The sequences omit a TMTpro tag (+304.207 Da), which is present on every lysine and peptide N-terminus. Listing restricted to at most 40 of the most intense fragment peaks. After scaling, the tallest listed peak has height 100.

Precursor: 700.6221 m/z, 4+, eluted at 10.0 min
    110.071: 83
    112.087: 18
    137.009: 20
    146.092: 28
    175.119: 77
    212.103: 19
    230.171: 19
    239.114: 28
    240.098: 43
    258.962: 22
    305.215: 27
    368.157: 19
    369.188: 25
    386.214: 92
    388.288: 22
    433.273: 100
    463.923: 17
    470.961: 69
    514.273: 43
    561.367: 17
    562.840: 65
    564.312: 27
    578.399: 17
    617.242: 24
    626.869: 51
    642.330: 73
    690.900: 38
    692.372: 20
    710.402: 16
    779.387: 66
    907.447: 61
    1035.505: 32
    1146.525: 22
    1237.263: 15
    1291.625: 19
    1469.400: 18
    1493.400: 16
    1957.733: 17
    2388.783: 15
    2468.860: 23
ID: QMQKQQQQQQQHQQPNR (99%)
Formula: C103[13C]14H193N37[15N]4O36S
Monoisotopic mass: 2798.4604 Da
Precursor mass error: -0.4 ppm
Protein: GRB10-interacting GYF protein 2 (GIGYF2, Q6Y7W6)
Species: Homo sapiens
Measured neutral mass: 2798.459 Da
Order not fixed by the main ion series: P15-N16
Fragment assignments: 175.12 (y1), 386.21 (y3), 514.27 (y4), 642.33 (y5), 779.39 (y6), 907.45 (y7), 1035.51 (y8), 1291.63 (y10), 433.27 (b1), 564.31 (b2), 692.37 (b3), 562.84 (b4++), 626.87 (b5++), 690.90 (b6++), 369.19 (y3-NH3), 212.10 (internal-PN), 561.37 (internal-QK), 110.07 (imm(H)), 112.09 (imm(R-NH3)), 305.22 (whole tag)

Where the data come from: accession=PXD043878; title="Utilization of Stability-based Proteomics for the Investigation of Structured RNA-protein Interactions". The sample under study is from Homo sapiens. Conditions of this sample: strain: LNCaP; material: nuclear lysate. Cleaved with trypsin. Which instrument and fragmentation? Orbitrap Exploris 480 and HCD.